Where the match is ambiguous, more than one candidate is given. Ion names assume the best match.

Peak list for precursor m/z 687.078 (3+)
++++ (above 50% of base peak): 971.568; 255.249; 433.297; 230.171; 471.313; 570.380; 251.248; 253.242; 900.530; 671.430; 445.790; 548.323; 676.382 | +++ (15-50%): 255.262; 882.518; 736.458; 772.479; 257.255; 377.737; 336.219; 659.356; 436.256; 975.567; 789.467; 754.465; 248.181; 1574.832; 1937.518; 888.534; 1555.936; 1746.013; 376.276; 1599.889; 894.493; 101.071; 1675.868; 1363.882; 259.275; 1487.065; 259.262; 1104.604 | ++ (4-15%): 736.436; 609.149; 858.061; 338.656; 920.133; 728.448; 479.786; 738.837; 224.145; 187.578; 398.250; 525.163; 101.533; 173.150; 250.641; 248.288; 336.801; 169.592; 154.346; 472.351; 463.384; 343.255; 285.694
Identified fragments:
ion	m/z
immonium Q	101.071
tag ion	230.171
b1	343.255
y1	376.276
y2	433.297
y6-NH3²⁺	436.256
b2	471.313
y3	548.323
b3	570.380
y4-NH3	659.356
b4	671.430
y4	676.382
b5-H2O	754.465
b5	772.479
y5	789.467
b6-H2O	882.518
y6	888.534
b6	900.530
b7	971.568
y7	975.567
Putative IDs: {"(tmt)-LQVTTQAISVLQDGK(tmt)": "99%"}
Chemical formula: C85[13C]8H161N21[15N]2O28 | Intensity explained: 48% | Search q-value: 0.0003 | Protein: Inter-alpha-trypsin inhibitor heavy chain H3 (A0A3Q2E4T2) | Position in protein: 752-766 | Species: Cyprinodon variegatus

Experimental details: Taxonomy: Cyprinodon variegatus. Sample conditions: run type: fraction series; material: liver; sex: male; TMT mix: 5 ethinyl estradiol 100 ng/L pools and 5 solvent control (DMSO) pools; time: 7 days exposure. Protein cleavage by trypsin. Instrument: LTQ Orbitrap Elite.